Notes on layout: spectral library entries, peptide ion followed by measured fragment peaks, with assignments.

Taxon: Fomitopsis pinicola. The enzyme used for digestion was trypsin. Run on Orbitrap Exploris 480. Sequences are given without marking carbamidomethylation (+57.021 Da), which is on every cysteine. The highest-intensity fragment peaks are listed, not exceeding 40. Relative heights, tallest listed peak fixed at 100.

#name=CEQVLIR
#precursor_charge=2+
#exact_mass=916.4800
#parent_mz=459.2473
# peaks
[120.081,18] / [129.102,44] / [130.086,13] / [133.043,44] = a1 / [136.076,27]
[143.118,26] / [147.113,20] / [158.093,10] = y1-NH3 / [171.076,14] / [175.119,95] = y1
[199.053,19] / [199.072,21] / [199.180,12] / [226.534,53] / [226.566,55]
[234.145,11] / [262.086,53] = a2 / [266.928,13] / [271.178,16] = y2-NH3 / [273.054,10]
[288.204,26] = y2 / [290.081,37] = b2 / [360.916,46] / [364.907,34] / [367.848,9]
[378.923,12] / [382.917,35] / [400.134,12] = b3-H2O / [401.288,46] = y3 / [407.672,22]
[418.139,23] = b3 / [429.682,17] / [437.690,23] / [500.356,53] = y4 / [610.406,14]
[611.391,32] = y5-NH3 / [628.414,100] = y5 / [739.443,10] = y6-H2O / [740.433,9] = y6-NH3 / [757.464,22] = y6
//
Match confidence: secure

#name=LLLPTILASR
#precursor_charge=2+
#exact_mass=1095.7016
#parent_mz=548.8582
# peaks
[120.081,7] / [129.103,4] / [136.076,4] / [142.478,4] / [175.119,10] = y1
[199.181,11] = a2 / [226.529,25] / [226.561,100] / [227.176,14] = b2 / [379.233,5] = y7 2+
[460.956,4] / [559.360,5] = y5 / [660.406,6] = y6 / [757.458,24] = y7 / [870.544,7] = y8
//
Match confidence: secure

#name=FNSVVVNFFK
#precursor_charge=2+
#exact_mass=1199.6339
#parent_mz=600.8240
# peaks
[120.081,100] = imm(F) / [122.276,6] / [125.376,6] / [129.103,23] = y1-H2O / [136.075,8]
[147.112,9] = y1 / [175.087,5] / [175.119,11] / [187.107,7] = internal SV / [187.145,7]
[192.854,6] / [197.131,7] / [199.180,11] / [217.098,25] / [226.531,47]
[226.563,79] / [234.124,8] = a2 / [245.093,10] = b2-NH3 / [262.118,21] = b2 / [294.177,7] = y2
[313.188,9] = internal VVN / [331.142,15] = b3-H2O / [361.188,6] = internal VNF / [385.188,7] / [403.199,9]
[508.267,7] / [555.291,16] = y4 / [654.366,12] = y5 / [753.432,24] = y6 / [768.352,8]
[776.920,7] / [915.420,12] / [916.439,7] / [939.536,16] = y8
//
Match confidence: secure